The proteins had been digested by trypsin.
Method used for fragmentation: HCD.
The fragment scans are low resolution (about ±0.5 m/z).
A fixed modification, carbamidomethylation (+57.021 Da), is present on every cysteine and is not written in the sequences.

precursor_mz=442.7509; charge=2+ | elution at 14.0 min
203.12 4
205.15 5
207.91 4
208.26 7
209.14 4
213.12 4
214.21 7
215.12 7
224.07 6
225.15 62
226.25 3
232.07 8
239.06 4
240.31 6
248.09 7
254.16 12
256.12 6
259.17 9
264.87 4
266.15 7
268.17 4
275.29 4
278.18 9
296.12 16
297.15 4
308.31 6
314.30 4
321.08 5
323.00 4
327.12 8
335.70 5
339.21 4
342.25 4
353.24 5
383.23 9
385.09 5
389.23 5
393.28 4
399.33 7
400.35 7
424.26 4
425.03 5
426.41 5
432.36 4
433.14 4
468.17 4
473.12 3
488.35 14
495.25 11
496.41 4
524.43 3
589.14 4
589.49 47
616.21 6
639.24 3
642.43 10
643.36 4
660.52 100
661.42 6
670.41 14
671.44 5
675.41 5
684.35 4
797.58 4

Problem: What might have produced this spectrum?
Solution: SHATVITR
Reliability: 0.99

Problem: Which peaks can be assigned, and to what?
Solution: 225.15 = b2 | 259.17 = y2-NH3 | 268.17 = a3 | 278.18 = b3-H2O | 296.12 = b3 | 389.23 = y3 | 488.35 = y4 | 589.49 = y5 | 642.43 = y6-H2O | 660.52 = y6 | 661.42 = y6 isotope | 797.58 = y7